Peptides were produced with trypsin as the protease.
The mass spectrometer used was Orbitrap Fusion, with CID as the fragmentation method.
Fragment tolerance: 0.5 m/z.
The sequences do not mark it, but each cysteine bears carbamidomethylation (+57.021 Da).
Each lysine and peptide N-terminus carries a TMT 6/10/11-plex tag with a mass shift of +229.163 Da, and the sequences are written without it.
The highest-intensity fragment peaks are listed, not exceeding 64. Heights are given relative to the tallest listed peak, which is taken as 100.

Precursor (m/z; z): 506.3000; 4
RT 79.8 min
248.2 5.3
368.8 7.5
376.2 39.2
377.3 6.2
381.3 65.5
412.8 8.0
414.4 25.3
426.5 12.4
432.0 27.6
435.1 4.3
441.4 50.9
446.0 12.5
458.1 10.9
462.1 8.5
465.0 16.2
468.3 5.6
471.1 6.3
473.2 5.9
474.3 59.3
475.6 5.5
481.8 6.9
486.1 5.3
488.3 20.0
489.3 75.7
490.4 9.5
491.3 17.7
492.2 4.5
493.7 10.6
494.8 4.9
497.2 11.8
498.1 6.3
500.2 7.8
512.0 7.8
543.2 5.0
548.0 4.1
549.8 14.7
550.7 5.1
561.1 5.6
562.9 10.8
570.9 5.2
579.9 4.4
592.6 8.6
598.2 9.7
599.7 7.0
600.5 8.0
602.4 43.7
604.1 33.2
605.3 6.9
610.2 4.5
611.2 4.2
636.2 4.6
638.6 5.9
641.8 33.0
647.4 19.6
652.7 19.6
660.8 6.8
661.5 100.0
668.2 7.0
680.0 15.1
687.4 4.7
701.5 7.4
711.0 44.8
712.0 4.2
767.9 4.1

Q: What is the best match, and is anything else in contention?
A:
- WLGTHVCTHVILK (98%)

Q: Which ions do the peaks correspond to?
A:
y1: 376.2
y1 isotope: 377.3
b5++: 412.8
b9+++: 441.4
y9+++: 446.0
b6++ or y6-NH3++: 462.1
b10+++: 474.3
y2: 489.3
y2 isotope: 490.4
y3: 602.4
b9++: 661.5
b4: 687.4
y4: 701.5
b10++: 711.0

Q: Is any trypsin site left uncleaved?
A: No, none.

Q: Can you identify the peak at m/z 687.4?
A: At m/z 687.4 the ion is b4, which denotes the first 4 residues (WLGT), charge 1+.

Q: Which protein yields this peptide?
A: Lysosomal acid lipase/cholesteryl ester hydrolase (LIPA, P38571), residues 242 to 254.